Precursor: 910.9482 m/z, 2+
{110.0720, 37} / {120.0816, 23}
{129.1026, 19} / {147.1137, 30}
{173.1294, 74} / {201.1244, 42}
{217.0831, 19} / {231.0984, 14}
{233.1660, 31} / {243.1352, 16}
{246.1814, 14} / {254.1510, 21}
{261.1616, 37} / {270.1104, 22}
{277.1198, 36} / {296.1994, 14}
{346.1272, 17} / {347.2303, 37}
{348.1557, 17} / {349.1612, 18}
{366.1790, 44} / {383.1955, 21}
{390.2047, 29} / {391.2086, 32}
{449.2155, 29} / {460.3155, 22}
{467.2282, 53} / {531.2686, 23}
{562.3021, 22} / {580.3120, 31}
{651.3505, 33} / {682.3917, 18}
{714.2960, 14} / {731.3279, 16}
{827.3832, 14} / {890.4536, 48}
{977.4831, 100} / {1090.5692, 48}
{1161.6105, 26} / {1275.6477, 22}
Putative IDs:
  SLTDENALSGN[Deamidated]EELTVK (prob. 99%)
Modifications: deamidation on N11 | Elemental formula: C75H125N19O33 | Precursor error: +7.2 ppm | Matched intensity: 49% | Bond coverage: 10 of 16 | Measured neutral mass: 1819.882 Da | Order taken from the database: S1-L2, T3-E5, G10-E13
Assignments:
- y1-H2O, 129.1026
- y1, 147.1137
- a2, 173.1294
- b2, 201.1244
- internal-TD, 217.0831
- internal-EL, 243.1352
- y2, 246.1814
- internal-TDE, 346.1272
- y3, 347.2303
- y4, 460.3155
- b7-NH3, 714.2960
- b7, 731.3279
- b8-NH3, 827.3832
- y8, 890.4536
- y9, 977.4831
- y10, 1090.5692
- y11, 1161.6105
- y12, 1275.6477

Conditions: Taxon: Homo sapiens. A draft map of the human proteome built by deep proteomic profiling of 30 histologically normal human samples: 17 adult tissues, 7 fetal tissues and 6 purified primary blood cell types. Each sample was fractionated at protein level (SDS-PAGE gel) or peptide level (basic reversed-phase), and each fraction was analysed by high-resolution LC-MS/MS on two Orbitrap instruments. Conditions of this sample: clinical group: histologically normal; time: adult; material: liver; extract: basic reversed-phase peptide fractionation; method: basic reversed-phase fractionation, LTQ Orbitrap Velos; fraction: 05. Precursors were fragmented using HCD.